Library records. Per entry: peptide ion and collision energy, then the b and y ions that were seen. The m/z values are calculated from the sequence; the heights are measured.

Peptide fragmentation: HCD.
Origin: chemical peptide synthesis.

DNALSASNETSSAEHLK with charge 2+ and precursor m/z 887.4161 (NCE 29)
mass_to_charge:147.113; h:5; annotation:y1
mass_to_charge:230.077; h:52; annotation:b2
mass_to_charge:260.197; h:4; annotation:y2
mass_to_charge:301.114; h:100; annotation:b3
mass_to_charge:397.256; h:12; annotation:y3
mass_to_charge:414.198; h:16; annotation:b4
mass_to_charge:501.230; h:8; annotation:b5
mass_to_charge:526.298; h:5; annotation:y4
mass_to_charge:558.270; h:1; annotation:y10^2
mass_to_charge:572.267; h:3; annotation:b6
mass_to_charge:597.336; h:5; annotation:y5
mass_to_charge:601.786; h:5; annotation:y11^2
mass_to_charge:637.305; h:3; annotation:y12^2
mass_to_charge:659.299; h:2; annotation:b7
mass_to_charge:680.821; h:8; annotation:y13^2
mass_to_charge:684.367; h:6; annotation:y6
mass_to_charge:737.363; h:12; annotation:y14^2
mass_to_charge:771.400; h:12; annotation:y7
mass_to_charge:772.881; h:7; annotation:y15^2
mass_to_charge:829.903; h:2; annotation:y16^2
mass_to_charge:872.447; h:21; annotation:y8
mass_to_charge:902.385; h:2; annotation:b9
mass_to_charge:1001.490; h:9; annotation:y9
mass_to_charge:1115.533; h:15; annotation:y10
mass_to_charge:1202.565; h:34; annotation:y11
mass_to_charge:1273.602; h:20; annotation:y12
mass_to_charge:1360.634; h:35; annotation:y13
mass_to_charge:1473.718; h:3; annotation:y14

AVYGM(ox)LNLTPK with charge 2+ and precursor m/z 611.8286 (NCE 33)
mass_to_charge:147.113; h:15; annotation:y1
mass_to_charge:171.113; h:46; annotation:b2
mass_to_charge:244.166; h:100; annotation:y2
mass_to_charge:334.176; h:4; annotation:b3
mass_to_charge:345.213; h:51; annotation:y3
mass_to_charge:391.198; h:6; annotation:b4
mass_to_charge:416.733; h:8; annotation:y7^2
mass_to_charge:445.244; h:3; annotation:y8^2
mass_to_charge:458.297; h:7; annotation:y4
mass_to_charge:526.776; h:27; annotation:y9^2
mass_to_charge:538.233; h:3; annotation:b5
mass_to_charge:572.340; h:30; annotation:y5
mass_to_charge:576.310; h:1; annotation:y10^2
mass_to_charge:651.317; h:2; annotation:b6
mass_to_charge:685.424; h:37; annotation:y6
mass_to_charge:765.360; h:2; annotation:b7
mass_to_charge:832.460; h:20; annotation:y7
mass_to_charge:878.444; h:2; annotation:b8
mass_to_charge:889.481; h:87; annotation:y8
mass_to_charge:979.492; h:1; annotation:b9
mass_to_charge:1052.544; h:59; annotation:y9

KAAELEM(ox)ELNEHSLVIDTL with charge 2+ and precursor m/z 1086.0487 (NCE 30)
mass_to_charge:233.150; h:10; annotation:y2
mass_to_charge:271.176; h:6; annotation:b3
mass_to_charge:400.219; h:14; annotation:b4
mass_to_charge:461.261; h:5; annotation:y4
mass_to_charge:513.303; h:13; annotation:b5
mass_to_charge:642.346; h:15; annotation:b6
mass_to_charge:706.330; h:29; annotation:b12^2
mass_to_charge:749.846; h:71; annotation:b13^2
mass_to_charge:765.379; h:18; annotation:y13^2
mass_to_charge:789.381; h:8; annotation:b7
mass_to_charge:806.388; h:70; annotation:b14^2
mass_to_charge:855.922; h:100; annotation:b15^2
mass_to_charge:897.504; h:8; annotation:y8
mass_to_charge:912.464; h:38; annotation:b16^2
mass_to_charge:918.424; h:8; annotation:b8
mass_to_charge:969.977; h:43; annotation:b17^2
mass_to_charge:1020.501; h:28; annotation:b18^2
mass_to_charge:1031.508; h:11; annotation:b9
mass_to_charge:1140.589; h:7; annotation:y10
mass_to_charge:1274.593; h:7; annotation:b11

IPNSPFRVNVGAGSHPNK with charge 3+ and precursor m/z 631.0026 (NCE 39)
mass_to_charge:147.113; h:26; annotation:y1
mass_to_charge:211.144; h:9; annotation:b2
mass_to_charge:261.156; h:32; annotation:y2
mass_to_charge:320.164; h:2; annotation:y6^2
mass_to_charge:355.683; h:3; annotation:y7^2
mass_to_charge:358.208; h:100; annotation:y3
mass_to_charge:412.219; h:2; annotation:b4
mass_to_charge:495.267; h:6; annotation:y4
mass_to_charge:582.299; h:4; annotation:y5
mass_to_charge:591.325; h:3; annotation:b11^2
mass_to_charge:618.334; h:2; annotation:y12^2
mass_to_charge:639.321; h:10; annotation:y6
mass_to_charge:691.868; h:3; annotation:y13^2
mass_to_charge:710.358; h:5; annotation:y7
mass_to_charge:740.394; h:19; annotation:y14^2
mass_to_charge:767.379; h:19; annotation:y8
mass_to_charge:783.910; h:16; annotation:y15^2
mass_to_charge:840.932; h:25; annotation:y16^2
mass_to_charge:866.448; h:3; annotation:y9
mass_to_charge:889.458; h:10; annotation:y17^2
mass_to_charge:980.491; h:4; annotation:y10

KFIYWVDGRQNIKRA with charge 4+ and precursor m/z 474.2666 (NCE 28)
mass_to_charge:276.171; h:3; annotation:b2
mass_to_charge:314.858; h:37; annotation:y8^3
mass_to_charge:353.200; h:3; annotation:y9^3
mass_to_charge:365.222; h:11; annotation:y6^2
mass_to_charge:369.702; h:6; annotation:b5^2
mass_to_charge:374.251; h:4; annotation:y3
mass_to_charge:386.223; h:11; annotation:y10^3
mass_to_charge:389.255; h:7; annotation:b3
mass_to_charge:448.249; h:5; annotation:y11^3
mass_to_charge:471.783; h:30; annotation:y8^2
mass_to_charge:502.604; h:6; annotation:y12^3
mass_to_charge:529.297; h:100; annotation:y9^2
mass_to_charge:540.299; h:11; annotation:y13^3
mass_to_charge:550.303; h:3; annotation:b13^3
mass_to_charge:552.318; h:17; annotation:b4
mass_to_charge:578.831; h:61; annotation:y10^2
mass_to_charge:589.321; h:16; annotation:y14^3
mass_to_charge:671.871; h:34; annotation:y11^2
mass_to_charge:704.362; h:4; annotation:b11^2
mass_to_charge:738.397; h:19; annotation:b5
mass_to_charge:753.402; h:31; annotation:y12^2
mass_to_charge:952.493; h:3; annotation:b7

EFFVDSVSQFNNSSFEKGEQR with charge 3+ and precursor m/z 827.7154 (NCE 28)
mass_to_charge:175.119; h:12; annotation:y1
mass_to_charge:277.118; h:28; annotation:b2
mass_to_charge:303.178; h:7; annotation:y2
mass_to_charge:424.187; h:15; annotation:b3
mass_to_charge:489.242; h:6; annotation:y4
mass_to_charge:591.281; h:4; annotation:y10^2
mass_to_charge:617.337; h:5; annotation:y5
mass_to_charge:648.302; h:6; annotation:y11^2
mass_to_charge:721.837; h:19; annotation:y12^2
mass_to_charge:785.866; h:15; annotation:y13^2
mass_to_charge:829.382; h:61; annotation:y14^2
mass_to_charge:878.916; h:20; annotation:y15^2
mass_to_charge:922.432; h:34; annotation:y16^2
mass_to_charge:979.946; h:100; annotation:y17^2
mass_to_charge:1029.480; h:36; annotation:y18^2
mass_to_charge:1067.512; h:6; annotation:y9
mass_to_charge:1103.014; h:17; annotation:y19^2
mass_to_charge:1295.597; h:5; annotation:y11

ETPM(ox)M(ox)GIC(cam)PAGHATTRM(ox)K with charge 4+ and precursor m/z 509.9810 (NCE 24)
mass_to_charge:147.113; h:1; annotation:y1
mass_to_charge:231.098; h:4; annotation:b2
mass_to_charge:362.522; h:9; annotation:y10^3
mass_to_charge:415.866; h:10; annotation:y11^3
mass_to_charge:453.560; h:1; annotation:y12^3
mass_to_charge:459.235; h:3; annotation:y8^2
mass_to_charge:472.568; h:1; annotation:y13^3
mass_to_charge:494.753; h:4; annotation:y9^2
mass_to_charge:521.579; h:2; annotation:y14^3
mass_to_charge:543.280; h:100; annotation:y10^2
mass_to_charge:570.591; h:1; annotation:y15^3
mass_to_charge:602.942; h:31; annotation:y16^3
mass_to_charge:623.295; h:62; annotation:y11^2
mass_to_charge:636.625; h:1; annotation:y17^3
mass_to_charge:679.243; h:9; annotation:b6
mass_to_charge:679.837; h:1; annotation:y12^2
mass_to_charge:708.348; h:2; annotation:y13^2
mass_to_charge:723.382; h:1; annotation:y6
mass_to_charge:792.327; h:8; annotation:b7
mass_to_charge:794.334; h:1; annotation:b15^2
mass_to_charge:855.383; h:1; annotation:y15^2
mass_to_charge:952.357; h:1; annotation:b8

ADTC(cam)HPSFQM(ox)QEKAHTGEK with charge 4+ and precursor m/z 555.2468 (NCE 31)
mass_to_charge:147.113; h:41; annotation:y1
mass_to_charge:187.071; h:44; annotation:b2
mass_to_charge:333.177; h:14; annotation:y3
mass_to_charge:434.225; h:18; annotation:y4
mass_to_charge:545.259; h:35; annotation:y14^3
mass_to_charge:571.283; h:7; annotation:y5
mass_to_charge:587.780; h:18; annotation:y10^2
mass_to_charge:590.946; h:32; annotation:y15^3
mass_to_charge:642.321; h:24; annotation:y6
mass_to_charge:644.289; h:14; annotation:y16^3
mass_to_charge:648.277; h:6; annotation:b17^3
mass_to_charge:651.809; h:9; annotation:y11^2
mass_to_charge:677.972; h:71; annotation:y17^3
mass_to_charge:716.314; h:97; annotation:y18^3
mass_to_charge:725.343; h:17; annotation:y12^2
mass_to_charge:768.859; h:20; annotation:y13^2
mass_to_charge:770.416; h:9; annotation:y7
mass_to_charge:817.386; h:100; annotation:y14^2
mass_to_charge:885.915; h:22; annotation:y15^2
mass_to_charge:899.458; h:6; annotation:y8

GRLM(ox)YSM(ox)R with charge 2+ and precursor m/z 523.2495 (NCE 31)
mass_to_charge:175.119; h:100; annotation:y1
mass_to_charge:214.130; h:31; annotation:b2
mass_to_charge:327.214; h:9; annotation:b3
mass_to_charge:409.186; h:14; annotation:y3
mass_to_charge:572.250; h:35; annotation:y4
mass_to_charge:637.313; h:11; annotation:b5
mass_to_charge:719.285; h:14; annotation:y5
mass_to_charge:724.345; h:15; annotation:b6
mass_to_charge:832.369; h:17; annotation:y6

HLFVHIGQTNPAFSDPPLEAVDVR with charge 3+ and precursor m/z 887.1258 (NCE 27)
mass_to_charge:175.119; h:3; annotation:y1
mass_to_charge:251.150; h:16; annotation:b2
mass_to_charge:274.187; h:34; annotation:y2
mass_to_charge:317.677; h:1; annotation:b5^2
mass_to_charge:389.214; h:2; annotation:y3
mass_to_charge:398.219; h:3; annotation:b3
mass_to_charge:449.753; h:3; annotation:y8^2
mass_to_charge:466.759; h:3; annotation:b8^2
mass_to_charge:488.283; h:1; annotation:y4
mass_to_charge:497.287; h:5; annotation:b4
mass_to_charge:498.280; h:60; annotation:y9^2
mass_to_charge:517.283; h:4; annotation:b9^2
mass_to_charge:555.793; h:2; annotation:y10^2
mass_to_charge:559.320; h:6; annotation:y5
mass_to_charge:574.304; h:42; annotation:b10^2
mass_to_charge:622.830; h:17; annotation:b11^2
mass_to_charge:634.346; h:7; annotation:b5
mass_to_charge:658.349; h:48; annotation:b12^2
mass_to_charge:672.843; h:1; annotation:y12^2
mass_to_charge:688.362; h:4; annotation:y6
mass_to_charge:731.883; h:17; annotation:b13^2
mass_to_charge:747.430; h:9; annotation:b6
mass_to_charge:756.888; h:8; annotation:y14^2
mass_to_charge:775.399; h:7; annotation:b14^2
mass_to_charge:801.446; h:4; annotation:y7
mass_to_charge:804.452; h:2; annotation:b7
mass_to_charge:832.913; h:34; annotation:b15^2
mass_to_charge:881.439; h:15; annotation:b16^2
mass_to_charge:898.499; h:20; annotation:y8
mass_to_charge:932.510; h:4; annotation:b8
mass_to_charge:995.552; h:100; annotation:y9
mass_to_charge:1033.558; h:3; annotation:b9
mass_to_charge:1051.029; h:1; annotation:b19^2
mass_to_charge:1082.045; h:1; annotation:y20^2
mass_to_charge:1086.547; h:1; annotation:b20^2
mass_to_charge:1110.579; h:11; annotation:y10
mass_to_charge:1131.579; h:2; annotation:y21^2
mass_to_charge:1136.081; h:1; annotation:b21^2
mass_to_charge:1147.601; h:20; annotation:b10
mass_to_charge:1193.595; h:2; annotation:b22^2
mass_to_charge:1197.611; h:21; annotation:y11
mass_to_charge:1205.114; h:2; annotation:y22^2
mass_to_charge:1244.653; h:1; annotation:b11
mass_to_charge:1261.656; h:1; annotation:y23^2
mass_to_charge:1315.691; h:4; annotation:b12
mass_to_charge:1344.679; h:17; annotation:y12
mass_to_charge:1415.717; h:4; annotation:y13
mass_to_charge:1462.759; h:2; annotation:b13
mass_to_charge:1512.769; h:4; annotation:y14
mass_to_charge:1549.791; h:1; annotation:b14
mass_to_charge:1664.818; h:12; annotation:b15

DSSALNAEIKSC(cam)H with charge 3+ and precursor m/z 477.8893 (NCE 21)
mass_to_charge:156.077; h:23; annotation:y1
mass_to_charge:203.066; h:26; annotation:b2
mass_to_charge:290.098; h:2; annotation:b3
mass_to_charge:322.663; h:2; annotation:y5^2
mass_to_charge:361.135; h:2; annotation:b4
mass_to_charge:403.139; h:3; annotation:y3
mass_to_charge:422.703; h:3; annotation:y7^2
mass_to_charge:479.724; h:24; annotation:y8^2
mass_to_charge:536.266; h:48; annotation:y9^2
mass_to_charge:571.785; h:42; annotation:y10^2
mass_to_charge:615.301; h:100; annotation:y11^2
mass_to_charge:644.318; h:3; annotation:y5
mass_to_charge:658.817; h:2; annotation:y12^2
mass_to_charge:958.441; h:2; annotation:y8